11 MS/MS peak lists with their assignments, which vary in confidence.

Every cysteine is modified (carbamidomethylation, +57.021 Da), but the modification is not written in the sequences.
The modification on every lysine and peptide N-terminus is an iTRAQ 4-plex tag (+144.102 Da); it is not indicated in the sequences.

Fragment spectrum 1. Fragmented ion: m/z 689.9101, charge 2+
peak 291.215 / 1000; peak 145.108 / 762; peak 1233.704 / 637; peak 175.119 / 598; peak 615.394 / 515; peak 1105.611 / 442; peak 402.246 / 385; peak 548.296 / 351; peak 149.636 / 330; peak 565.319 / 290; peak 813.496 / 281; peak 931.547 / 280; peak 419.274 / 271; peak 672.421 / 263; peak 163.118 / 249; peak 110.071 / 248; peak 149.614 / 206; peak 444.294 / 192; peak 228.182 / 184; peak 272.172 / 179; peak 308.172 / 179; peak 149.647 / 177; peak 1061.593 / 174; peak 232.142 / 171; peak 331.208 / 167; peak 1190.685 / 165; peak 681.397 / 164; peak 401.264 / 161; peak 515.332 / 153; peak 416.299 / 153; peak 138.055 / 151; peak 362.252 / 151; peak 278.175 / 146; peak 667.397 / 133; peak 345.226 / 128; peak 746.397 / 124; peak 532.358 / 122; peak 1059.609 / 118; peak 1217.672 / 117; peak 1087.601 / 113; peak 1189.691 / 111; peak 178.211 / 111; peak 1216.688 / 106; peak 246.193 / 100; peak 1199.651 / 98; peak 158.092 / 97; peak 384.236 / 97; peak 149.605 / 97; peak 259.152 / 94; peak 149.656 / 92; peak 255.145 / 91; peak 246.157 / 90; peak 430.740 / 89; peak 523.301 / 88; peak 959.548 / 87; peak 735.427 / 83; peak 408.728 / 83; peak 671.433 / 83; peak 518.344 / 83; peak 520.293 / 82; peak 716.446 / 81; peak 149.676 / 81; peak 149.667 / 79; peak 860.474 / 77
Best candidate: YTRPTPVQK with an M+1 precursor
Confidence in the match: confident
Mods: only the fixed ones
Matched intensity: 41%
Explained peaks: 291.215 -> y1 | 145.108 -> whole tag | 615.394 -> y4 | 402.246 -> y2-NH3 | 548.296 -> b3-NH3 | 565.319 -> b3 | 813.496 -> y6 | 931.547 -> a7 | 419.274 -> y2 | 308.172 -> b1 | 401.264 -> y2-H2O | 746.397 -> b5-NH3 | 1059.609 -> a8 | 1087.601 -> b8 | 430.740 -> b6^2+ | 959.548 -> b7 | 518.344 -> y3 | 716.446 -> y5 | 860.474 -> b6

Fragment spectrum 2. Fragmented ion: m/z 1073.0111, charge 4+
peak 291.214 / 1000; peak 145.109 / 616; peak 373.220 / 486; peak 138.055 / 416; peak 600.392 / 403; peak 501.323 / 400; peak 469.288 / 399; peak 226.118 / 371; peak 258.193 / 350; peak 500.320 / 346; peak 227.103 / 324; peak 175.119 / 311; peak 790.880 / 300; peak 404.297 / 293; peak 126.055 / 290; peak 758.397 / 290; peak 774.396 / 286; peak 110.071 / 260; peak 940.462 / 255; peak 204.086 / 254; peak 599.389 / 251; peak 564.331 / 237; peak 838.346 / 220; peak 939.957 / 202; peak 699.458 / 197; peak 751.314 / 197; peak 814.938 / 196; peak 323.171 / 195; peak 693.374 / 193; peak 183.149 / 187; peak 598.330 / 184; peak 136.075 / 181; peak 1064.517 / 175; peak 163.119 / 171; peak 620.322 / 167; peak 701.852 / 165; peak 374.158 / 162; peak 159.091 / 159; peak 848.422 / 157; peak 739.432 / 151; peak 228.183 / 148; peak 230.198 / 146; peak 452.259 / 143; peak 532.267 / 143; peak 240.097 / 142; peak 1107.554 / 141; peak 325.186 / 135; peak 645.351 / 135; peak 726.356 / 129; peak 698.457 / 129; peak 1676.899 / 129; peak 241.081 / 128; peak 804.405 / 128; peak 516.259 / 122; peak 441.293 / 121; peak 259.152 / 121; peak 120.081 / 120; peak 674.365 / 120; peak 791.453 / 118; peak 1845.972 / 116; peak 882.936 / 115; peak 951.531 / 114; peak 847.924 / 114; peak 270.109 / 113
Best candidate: LDPQLQLHCSDEIANLCAEEAAAQEQTGQ[Deamidated]VEECLK with an M+2 precursor
Confidence in the match: tentative
Next best: LDPQLQLHCSDEIANLCAEEAAAQEQTGQVEECLK with an M+3 precursor (doubtful)
Explained peaks (best match): 291.214 -> y1 | 145.109 -> whole tag | 373.220 -> b2 | 258.193 -> b1 | 790.880 -> b12^2+ | 404.297 -> y2 | 110.071 -> imm H | 940.462 -> b15^2+ M+1 | 564.331 -> y3 | 939.957 -> b15^2+ | 693.374 -> y4 | 598.330 -> b4 | 230.198 -> a1 | 452.259 -> b3-H2O | 1107.554 -> y8 | 726.356 -> b11^2+ | 804.405 -> y5-H2O | 882.936 -> b14^2+

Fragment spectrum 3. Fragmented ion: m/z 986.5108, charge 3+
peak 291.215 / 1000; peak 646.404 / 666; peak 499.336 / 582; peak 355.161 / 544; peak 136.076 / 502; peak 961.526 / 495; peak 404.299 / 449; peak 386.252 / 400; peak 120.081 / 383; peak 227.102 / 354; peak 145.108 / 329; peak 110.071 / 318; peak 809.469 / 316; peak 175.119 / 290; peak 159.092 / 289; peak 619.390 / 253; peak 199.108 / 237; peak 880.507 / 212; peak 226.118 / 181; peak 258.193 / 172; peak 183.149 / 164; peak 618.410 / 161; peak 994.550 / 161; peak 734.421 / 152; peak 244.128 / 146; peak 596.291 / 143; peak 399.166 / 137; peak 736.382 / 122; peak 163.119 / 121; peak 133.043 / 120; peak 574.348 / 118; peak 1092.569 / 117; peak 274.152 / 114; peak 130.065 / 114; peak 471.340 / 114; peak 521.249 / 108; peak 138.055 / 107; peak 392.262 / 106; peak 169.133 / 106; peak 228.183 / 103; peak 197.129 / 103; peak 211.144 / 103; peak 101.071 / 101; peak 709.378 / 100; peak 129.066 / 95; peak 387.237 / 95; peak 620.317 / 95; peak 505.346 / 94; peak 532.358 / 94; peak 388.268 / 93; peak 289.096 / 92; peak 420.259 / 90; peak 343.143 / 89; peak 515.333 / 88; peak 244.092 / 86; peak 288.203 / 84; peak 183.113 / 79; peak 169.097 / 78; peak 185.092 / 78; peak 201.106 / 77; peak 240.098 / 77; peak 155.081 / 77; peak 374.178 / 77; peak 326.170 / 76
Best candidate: LQLFYANCQPEQILMPMNSQLK with an M+3 precursor
Confidence in the match: fairly confident
Mods: only the fixed ones
Matched intensity: 65%
Explained peaks: 291.215 -> y1 | 646.404 -> b4 | 499.336 -> b3 | 355.161 -> QPE internal | 136.076 -> imm Y | 961.526 -> y7 | 404.299 -> y2 | 386.252 -> b2 | 120.081 -> imm F | 227.102 -> PE internal | 145.108 -> whole tag | 809.469 -> b5 | 619.390 -> y4 | 199.108 -> PE-CO internal | 880.507 -> b6 | 226.118 -> QP internal | 258.193 -> b1 | 618.410 -> a4 | 994.550 -> b7 | 133.043 -> imm C(cam) | 1092.569 -> y8 | 471.340 -> a3 | 101.071 -> imm Q | 532.358 -> y3 | 289.096 -> CQ internal | 343.143 -> PMN internal | 515.333 -> y3-NH3

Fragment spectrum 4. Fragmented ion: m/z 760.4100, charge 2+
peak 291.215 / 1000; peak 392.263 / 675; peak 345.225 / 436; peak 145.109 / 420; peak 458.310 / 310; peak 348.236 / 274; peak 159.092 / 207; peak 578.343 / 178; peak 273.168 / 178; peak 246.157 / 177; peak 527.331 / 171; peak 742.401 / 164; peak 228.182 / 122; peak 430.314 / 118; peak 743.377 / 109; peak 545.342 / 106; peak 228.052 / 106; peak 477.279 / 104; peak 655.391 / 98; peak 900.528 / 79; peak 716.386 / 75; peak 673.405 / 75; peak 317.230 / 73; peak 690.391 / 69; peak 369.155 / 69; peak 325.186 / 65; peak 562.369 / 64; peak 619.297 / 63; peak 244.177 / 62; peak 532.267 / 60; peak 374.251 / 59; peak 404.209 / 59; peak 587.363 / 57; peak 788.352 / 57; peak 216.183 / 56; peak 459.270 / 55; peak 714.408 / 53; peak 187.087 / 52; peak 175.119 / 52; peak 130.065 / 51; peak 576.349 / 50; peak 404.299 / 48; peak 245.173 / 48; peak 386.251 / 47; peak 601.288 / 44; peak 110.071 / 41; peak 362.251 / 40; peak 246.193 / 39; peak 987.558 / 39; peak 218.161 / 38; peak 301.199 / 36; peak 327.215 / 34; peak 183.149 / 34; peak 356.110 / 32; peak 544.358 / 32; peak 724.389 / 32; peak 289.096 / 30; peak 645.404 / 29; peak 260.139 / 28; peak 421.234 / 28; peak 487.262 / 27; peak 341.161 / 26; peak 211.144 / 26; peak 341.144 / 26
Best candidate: VCQSPINVEGK with an M+1 precursor
Confidence in the match: confident
Mods: only the fixed ones
Matched intensity: 35%
Explained peaks: 291.215 -> y1 | 145.109 -> whole tag | 348.236 -> y2 | 477.279 -> y3 | 900.528 -> y7 | 690.391 -> y5 | 325.186 -> PIN internal | 619.297 -> b4 | 244.177 -> b1 | 532.267 -> b3 | 404.209 -> b2 | 216.183 -> a1 | 459.270 -> y3-H2O | 576.349 -> y4 | 601.288 -> b4-H2O | 987.558 -> y8

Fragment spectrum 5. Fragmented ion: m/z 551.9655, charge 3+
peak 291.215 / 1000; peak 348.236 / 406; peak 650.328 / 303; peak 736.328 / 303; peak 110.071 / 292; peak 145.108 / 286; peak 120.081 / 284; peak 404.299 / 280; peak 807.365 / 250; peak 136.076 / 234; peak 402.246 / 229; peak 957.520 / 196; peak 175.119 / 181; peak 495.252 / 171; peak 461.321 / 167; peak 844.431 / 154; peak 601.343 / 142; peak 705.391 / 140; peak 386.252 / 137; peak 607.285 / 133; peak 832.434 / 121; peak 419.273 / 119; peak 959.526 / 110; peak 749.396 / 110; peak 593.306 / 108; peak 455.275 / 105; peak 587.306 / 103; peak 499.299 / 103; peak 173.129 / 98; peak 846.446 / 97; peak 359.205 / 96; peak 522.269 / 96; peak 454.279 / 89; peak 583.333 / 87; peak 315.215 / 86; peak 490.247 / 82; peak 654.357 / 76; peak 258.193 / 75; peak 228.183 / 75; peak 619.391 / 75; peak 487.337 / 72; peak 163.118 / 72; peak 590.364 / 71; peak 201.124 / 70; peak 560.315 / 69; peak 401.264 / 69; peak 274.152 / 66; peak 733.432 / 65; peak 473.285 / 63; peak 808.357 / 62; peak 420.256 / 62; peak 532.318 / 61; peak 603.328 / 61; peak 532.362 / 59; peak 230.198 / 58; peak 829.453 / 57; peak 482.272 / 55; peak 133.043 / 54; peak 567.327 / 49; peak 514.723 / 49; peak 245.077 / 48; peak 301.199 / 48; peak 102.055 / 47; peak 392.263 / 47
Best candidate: EFGEEALNSLQK with an M+1 precursor
Confidence in the match: confident
Mods: only the fixed ones
Matched intensity: 35%
Explained peaks: 291.215 -> y1 | 736.328 -> b5 | 145.108 -> whole tag | 120.081 -> imm F | 807.365 -> b6 | 402.246 -> y2-NH3 | 607.285 -> b4 | 419.273 -> y2 | 619.391 -> y4 | 401.264 -> y2-H2O | 274.152 -> b1 | 733.432 -> y5 | 532.362 -> y3 | 102.055 -> imm E

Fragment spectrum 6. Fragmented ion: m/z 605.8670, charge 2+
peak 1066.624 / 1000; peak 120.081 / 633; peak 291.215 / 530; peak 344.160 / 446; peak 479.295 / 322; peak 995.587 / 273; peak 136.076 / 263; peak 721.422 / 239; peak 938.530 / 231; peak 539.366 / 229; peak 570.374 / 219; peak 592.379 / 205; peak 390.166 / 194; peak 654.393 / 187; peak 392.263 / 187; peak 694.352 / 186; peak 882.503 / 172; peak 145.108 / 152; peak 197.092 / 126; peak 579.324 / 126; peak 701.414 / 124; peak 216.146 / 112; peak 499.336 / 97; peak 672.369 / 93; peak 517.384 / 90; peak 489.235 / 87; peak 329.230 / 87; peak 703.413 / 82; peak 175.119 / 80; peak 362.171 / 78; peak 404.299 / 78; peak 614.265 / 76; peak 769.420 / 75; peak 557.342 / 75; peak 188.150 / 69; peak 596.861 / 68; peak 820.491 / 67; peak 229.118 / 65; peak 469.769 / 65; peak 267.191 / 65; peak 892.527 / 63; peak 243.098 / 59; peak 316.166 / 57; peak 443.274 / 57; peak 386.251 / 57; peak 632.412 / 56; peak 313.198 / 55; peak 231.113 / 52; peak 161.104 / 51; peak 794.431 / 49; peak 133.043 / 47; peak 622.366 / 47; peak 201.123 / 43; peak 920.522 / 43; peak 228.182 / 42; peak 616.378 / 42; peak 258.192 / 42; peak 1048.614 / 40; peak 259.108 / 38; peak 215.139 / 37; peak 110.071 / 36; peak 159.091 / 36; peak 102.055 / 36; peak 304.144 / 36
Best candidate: AILDDLLK with a sodium ion in place of a proton (+21.982 Da) (unlocalised)
Confidence in the match: fairly confident
Explained peaks: 291.215 -> y1 | 995.587 -> y7 | 654.393 -> y4 | 694.352 -> b5 | 882.503 -> y6 | 145.108 -> whole tag | 216.146 -> b1 | 517.384 -> y3 | 329.230 -> b2 | 404.299 -> y2 | 769.420 -> y5 | 557.342 -> b4 | 188.150 -> a1 | 596.861 -> prec-H2O^2+ | 892.527 -> a7 | 920.522 -> b7

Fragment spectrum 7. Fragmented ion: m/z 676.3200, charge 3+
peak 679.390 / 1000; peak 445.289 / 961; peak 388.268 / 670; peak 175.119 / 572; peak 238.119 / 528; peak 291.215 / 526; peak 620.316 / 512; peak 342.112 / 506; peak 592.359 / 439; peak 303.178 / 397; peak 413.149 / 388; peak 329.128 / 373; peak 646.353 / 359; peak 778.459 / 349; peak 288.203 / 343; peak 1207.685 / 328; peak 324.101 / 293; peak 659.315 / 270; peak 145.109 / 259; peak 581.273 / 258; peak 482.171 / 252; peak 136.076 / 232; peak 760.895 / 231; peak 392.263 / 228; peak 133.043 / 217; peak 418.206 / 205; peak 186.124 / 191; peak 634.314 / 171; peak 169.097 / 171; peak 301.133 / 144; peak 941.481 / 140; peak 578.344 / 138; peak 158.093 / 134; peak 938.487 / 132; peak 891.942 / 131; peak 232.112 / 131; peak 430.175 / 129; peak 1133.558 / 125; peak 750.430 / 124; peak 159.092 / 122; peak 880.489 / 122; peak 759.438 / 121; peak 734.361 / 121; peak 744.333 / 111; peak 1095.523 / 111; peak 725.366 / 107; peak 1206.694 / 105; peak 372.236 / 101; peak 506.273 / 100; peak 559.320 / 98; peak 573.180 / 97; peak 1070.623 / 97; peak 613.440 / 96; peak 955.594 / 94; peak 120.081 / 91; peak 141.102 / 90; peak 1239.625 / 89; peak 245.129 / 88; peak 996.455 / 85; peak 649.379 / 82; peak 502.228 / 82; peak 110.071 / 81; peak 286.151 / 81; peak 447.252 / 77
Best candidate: SDAYYCTGDVTAWTK with an M+1 precursor
Confidence in the match: fairly confident
Mods: only the fixed ones
Matched intensity: 17%
Explained peaks: 291.215 -> y1 | 145.109 -> whole tag | 581.273 -> b4 | 136.076 -> imm Y | 392.263 -> y2 | 133.043 -> imm C(cam) | 418.206 -> b3 | 578.344 -> y3 | 750.430 -> y5 | 159.092 -> imm W | 744.333 -> b5 | 649.379 -> y4

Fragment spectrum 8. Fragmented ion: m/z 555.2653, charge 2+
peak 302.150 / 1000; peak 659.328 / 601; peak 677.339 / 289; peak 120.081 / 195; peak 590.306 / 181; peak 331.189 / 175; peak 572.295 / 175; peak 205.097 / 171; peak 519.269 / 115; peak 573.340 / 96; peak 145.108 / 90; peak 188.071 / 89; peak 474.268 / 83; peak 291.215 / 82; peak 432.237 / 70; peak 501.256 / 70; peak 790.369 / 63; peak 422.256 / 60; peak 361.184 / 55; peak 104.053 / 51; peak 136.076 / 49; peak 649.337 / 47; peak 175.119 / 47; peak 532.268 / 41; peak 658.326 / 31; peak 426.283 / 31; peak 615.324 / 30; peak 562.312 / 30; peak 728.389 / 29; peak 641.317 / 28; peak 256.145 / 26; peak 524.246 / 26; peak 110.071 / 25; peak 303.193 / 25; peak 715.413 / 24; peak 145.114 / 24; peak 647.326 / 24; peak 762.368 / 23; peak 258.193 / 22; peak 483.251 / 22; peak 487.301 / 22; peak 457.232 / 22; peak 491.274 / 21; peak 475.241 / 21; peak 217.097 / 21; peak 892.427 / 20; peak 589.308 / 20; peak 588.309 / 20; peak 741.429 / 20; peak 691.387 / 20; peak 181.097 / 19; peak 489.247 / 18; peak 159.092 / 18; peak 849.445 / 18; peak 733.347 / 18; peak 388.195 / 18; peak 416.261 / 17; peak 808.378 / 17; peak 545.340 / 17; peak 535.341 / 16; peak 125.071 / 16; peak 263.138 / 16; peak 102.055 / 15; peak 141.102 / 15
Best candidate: WTSASMPW
Confidence in the match: confident
Mods: only the fixed ones
Matched intensity: 66%
Explained peaks: 302.150 -> y2 | 659.328 -> b5-H2O | 677.339 -> b5 | 590.306 -> b4 | 331.189 -> b1 | 572.295 -> b4-H2O | 205.097 -> y1 | 519.269 -> b3 | 145.108 -> whole tag | 432.237 -> b2 | 501.256 -> b3-H2O | 790.369 -> b6-H2O | 104.053 -> imm M | 562.312 -> a4 | 303.193 -> a1 | 491.274 -> a3 | 159.092 -> imm W | 808.378 -> b6

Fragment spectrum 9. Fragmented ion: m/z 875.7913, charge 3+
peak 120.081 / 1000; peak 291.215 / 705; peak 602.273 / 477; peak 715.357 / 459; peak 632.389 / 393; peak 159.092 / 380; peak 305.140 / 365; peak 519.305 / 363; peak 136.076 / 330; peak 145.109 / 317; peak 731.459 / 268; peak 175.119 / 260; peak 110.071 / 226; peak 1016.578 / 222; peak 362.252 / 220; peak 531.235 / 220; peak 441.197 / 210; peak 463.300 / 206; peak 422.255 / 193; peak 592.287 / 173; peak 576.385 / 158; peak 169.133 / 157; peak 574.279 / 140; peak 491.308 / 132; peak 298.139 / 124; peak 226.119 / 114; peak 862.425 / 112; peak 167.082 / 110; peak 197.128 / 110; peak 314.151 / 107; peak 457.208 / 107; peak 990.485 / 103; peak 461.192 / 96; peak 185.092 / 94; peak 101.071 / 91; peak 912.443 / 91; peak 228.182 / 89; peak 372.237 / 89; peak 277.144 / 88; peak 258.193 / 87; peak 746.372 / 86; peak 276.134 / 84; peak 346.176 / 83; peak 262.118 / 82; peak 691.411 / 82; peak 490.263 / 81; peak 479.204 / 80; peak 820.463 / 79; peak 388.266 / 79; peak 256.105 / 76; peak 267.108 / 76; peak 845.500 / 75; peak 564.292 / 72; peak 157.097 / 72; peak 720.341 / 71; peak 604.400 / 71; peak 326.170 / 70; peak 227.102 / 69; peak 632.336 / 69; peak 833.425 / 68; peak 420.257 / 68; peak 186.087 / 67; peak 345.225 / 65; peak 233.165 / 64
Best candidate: INFLVNN[Deamidated]GGGQFMAPVEDITAK with an M+1 precursor
Confidence in the match: fairly confident
Mods: deamidation on N7
Matched intensity: 43%
Explained peaks: 120.081 -> imm F | 291.215 -> y1 | 632.389 -> b4 | 519.305 -> b3 | 145.109 -> whole tag | 731.459 -> b5 | 1016.578 -> y8 | 362.252 -> y2 | 441.197 -> PVED internal | 463.300 -> y3 | 576.385 -> y4 | 491.308 -> a3 | 101.071 -> imm Q | 372.237 -> b2 | 258.193 -> b1 | 691.411 -> y5 | 845.500 -> b6 | 326.170 -> PVE internal | 345.225 -> y2-NH3

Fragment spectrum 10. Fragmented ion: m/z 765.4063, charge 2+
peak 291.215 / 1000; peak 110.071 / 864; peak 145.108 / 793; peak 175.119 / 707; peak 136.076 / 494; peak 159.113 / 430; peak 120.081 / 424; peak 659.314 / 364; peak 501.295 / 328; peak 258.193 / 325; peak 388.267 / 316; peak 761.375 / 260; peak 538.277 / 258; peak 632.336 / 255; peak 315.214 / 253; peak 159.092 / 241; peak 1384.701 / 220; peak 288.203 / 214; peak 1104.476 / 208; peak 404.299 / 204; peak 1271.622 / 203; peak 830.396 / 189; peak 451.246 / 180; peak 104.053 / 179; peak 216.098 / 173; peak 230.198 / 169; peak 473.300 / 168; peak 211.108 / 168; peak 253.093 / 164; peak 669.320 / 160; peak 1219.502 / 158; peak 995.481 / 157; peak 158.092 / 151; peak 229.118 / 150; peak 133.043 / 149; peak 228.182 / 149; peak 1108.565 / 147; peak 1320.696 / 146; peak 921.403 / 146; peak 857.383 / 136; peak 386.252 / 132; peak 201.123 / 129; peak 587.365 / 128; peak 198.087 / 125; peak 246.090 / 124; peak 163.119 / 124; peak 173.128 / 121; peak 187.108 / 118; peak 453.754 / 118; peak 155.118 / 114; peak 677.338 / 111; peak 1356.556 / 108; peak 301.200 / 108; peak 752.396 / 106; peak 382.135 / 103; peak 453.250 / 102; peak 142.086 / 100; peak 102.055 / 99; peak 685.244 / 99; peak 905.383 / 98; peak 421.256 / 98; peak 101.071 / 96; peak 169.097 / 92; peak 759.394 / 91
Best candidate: LYLNETFSELR with an M+1 precursor
Confidence in the match: fairly confident
Mods: only the fixed ones
Matched intensity: 29%
Explained peaks: 145.108 -> whole tag | 175.119 -> y1 | 136.076 -> imm Y | 120.081 -> imm F | 258.193 -> b1 | 288.203 -> y2 | 1271.622 -> y10 | 230.198 -> a1 | 995.481 -> y8 | 158.092 -> y1-NH3 | 1108.565 -> y9 | 752.396 -> y6 | 102.055 -> imm E | 421.256 -> b2

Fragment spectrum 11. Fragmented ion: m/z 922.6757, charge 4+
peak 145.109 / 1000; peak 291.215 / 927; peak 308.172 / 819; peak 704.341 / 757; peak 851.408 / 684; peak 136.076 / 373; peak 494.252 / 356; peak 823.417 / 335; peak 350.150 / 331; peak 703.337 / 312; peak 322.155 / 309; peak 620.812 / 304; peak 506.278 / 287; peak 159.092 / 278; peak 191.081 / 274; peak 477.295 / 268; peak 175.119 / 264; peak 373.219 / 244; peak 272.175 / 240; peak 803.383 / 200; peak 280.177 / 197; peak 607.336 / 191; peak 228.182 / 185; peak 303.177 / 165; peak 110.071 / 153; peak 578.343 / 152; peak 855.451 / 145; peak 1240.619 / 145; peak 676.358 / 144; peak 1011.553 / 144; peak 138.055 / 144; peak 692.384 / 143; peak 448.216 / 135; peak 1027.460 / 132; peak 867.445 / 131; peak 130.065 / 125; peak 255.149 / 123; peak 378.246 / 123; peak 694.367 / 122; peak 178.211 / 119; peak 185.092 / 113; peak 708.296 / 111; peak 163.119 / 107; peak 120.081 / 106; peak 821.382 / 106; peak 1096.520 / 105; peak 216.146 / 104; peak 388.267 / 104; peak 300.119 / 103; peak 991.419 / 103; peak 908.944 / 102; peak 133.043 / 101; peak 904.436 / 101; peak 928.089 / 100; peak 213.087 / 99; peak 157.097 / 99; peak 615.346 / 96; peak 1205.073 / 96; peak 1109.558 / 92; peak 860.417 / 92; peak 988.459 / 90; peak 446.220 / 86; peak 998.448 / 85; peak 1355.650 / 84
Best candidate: YWLSPDEEDKCCPSYLDNDRYNTWK with an M+1 precursor
Confidence in the match: leaning
Explained peaks: 145.109 -> whole tag | 291.215 -> y1 | 308.172 -> b1 | 851.408 -> y12-NH3^2+ | 136.076 -> imm Y | 494.252 -> b2 | 620.812 -> y8^2+ | 506.278 -> y6^2+ | 159.092 -> imm W | 477.295 -> y2 | 803.383 -> y16^3+ | 280.177 -> a1 | 607.336 -> b3 | 578.343 -> y3 | 855.451 -> y5 | 1240.619 -> y8 | 676.358 -> b4-H2O | 1011.553 -> y6 | 692.384 -> y4 | 1027.460 -> y22^3+ | 694.367 -> b4 | 185.092 -> SP internal | 708.296 -> DKCC internal | 300.119 -> SPD internal | 133.043 -> imm C(cam) | 213.087 -> PD internal | 157.097 -> SP-CO internal | 1109.558 -> y7-NH3 | 988.459 -> y14^2+ | 998.448 -> y21^3+ | 1355.650 -> y9

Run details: Organism: Mus musculus. The sample: material: sperm; itraq mix: Cmtm4 knockout and wild type. Proteins were proteolysed with trypsin. Measurements were performed with Q Exactive as the instrument.